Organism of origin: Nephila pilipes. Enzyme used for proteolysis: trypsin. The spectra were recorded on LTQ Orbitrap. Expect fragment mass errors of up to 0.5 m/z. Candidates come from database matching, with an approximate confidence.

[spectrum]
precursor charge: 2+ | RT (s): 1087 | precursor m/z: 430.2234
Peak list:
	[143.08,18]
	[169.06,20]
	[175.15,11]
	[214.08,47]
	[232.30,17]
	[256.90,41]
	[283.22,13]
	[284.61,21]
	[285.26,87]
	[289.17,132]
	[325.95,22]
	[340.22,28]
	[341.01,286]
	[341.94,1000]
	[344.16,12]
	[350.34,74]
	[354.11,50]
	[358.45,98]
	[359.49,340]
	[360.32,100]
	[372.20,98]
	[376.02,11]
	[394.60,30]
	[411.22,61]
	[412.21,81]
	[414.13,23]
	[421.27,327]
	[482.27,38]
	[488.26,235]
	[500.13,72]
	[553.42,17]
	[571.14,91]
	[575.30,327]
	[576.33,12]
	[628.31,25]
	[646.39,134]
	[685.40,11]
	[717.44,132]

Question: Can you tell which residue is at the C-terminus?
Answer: R = arginine.

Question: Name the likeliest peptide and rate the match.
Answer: AAAASGAAGGR [0.99]

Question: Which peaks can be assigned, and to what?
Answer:
y1: 175.15
y3: 289.17
y6: 488.26
y7: 575.30
y8: 646.39
y9: 717.44
y9^2: 359.49
b4: 285.26
b5: 372.20
b7: 500.13
b8: 571.14
b10: 685.40
y5-NH3: 414.13
y9-H2O^2: 350.34
b5-H2O: 354.11
b6-H2O: 411.22
b7-H2O: 482.27
parent-H2O^2: 421.27
y7+i: 576.33